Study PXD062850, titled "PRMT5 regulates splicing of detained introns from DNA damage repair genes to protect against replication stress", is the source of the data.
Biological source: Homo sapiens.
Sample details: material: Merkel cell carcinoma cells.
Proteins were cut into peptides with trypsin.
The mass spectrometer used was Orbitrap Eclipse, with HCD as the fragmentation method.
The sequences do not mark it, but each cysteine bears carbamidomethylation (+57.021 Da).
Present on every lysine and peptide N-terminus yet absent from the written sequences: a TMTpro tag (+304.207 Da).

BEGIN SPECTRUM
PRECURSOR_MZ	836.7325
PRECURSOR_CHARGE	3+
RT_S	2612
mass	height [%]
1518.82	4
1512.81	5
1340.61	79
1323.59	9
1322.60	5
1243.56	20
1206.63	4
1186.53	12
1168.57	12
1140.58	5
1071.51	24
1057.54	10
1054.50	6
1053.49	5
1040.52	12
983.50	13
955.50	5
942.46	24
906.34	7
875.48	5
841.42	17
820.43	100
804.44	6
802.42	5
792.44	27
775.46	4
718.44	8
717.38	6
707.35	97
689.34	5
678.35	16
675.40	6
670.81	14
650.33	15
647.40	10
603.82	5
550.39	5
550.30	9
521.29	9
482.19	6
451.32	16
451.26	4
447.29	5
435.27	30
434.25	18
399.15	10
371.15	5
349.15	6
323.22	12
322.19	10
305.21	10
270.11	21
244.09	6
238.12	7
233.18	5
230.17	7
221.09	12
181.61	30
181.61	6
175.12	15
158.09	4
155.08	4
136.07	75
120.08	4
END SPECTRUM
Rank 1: ESEGLYGQPGDETYQDIFR
Posterior probability: 99%
Other candidates: none
Mass error: -0.8 ppm; Explained intensity: 79%; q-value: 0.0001; Protein match: Arf-GAP with coiled-coil, ANK repeat and PH domain-containing protein 2 (ACAP2, Q15057); Location: 737-755; Species: Homo sapiens
Assignments: 175.12 (y1), 322.19 (y2), 435.27 (y3), 550.30 (y4), 678.35 (y5), 841.42 (y6), 942.46 (y7), 1071.51 (y8), 1186.53 (y9), 1243.56 (y10), 1340.61 (y11), 670.81 (y11++), 434.25 (b1), 521.29 (b2), 650.33 (b3), 707.35 (b4), 820.43 (b5), 983.50 (b6), 1040.52 (b7), 1168.57 (b8), 158.09 (y1-NH3), 1053.49 (y8-H2O), 1322.60 (y11-H2O), 689.34 (b4-H2O), 802.42 (b5-H2O), 792.44 (a5), 955.50 (a6), 1140.58 (a8), 155.08 (int(PG)), 221.09 (int(YG)), 244.09 (int(QD)), 270.11 (int(PGD)), 349.15 (int(YGQ)), 399.15 (int(PGDE)), 120.08 (immonium F), 136.07 (immonium Y), 305.21 (tag ion), 1054.50 (y8-H2O isotope)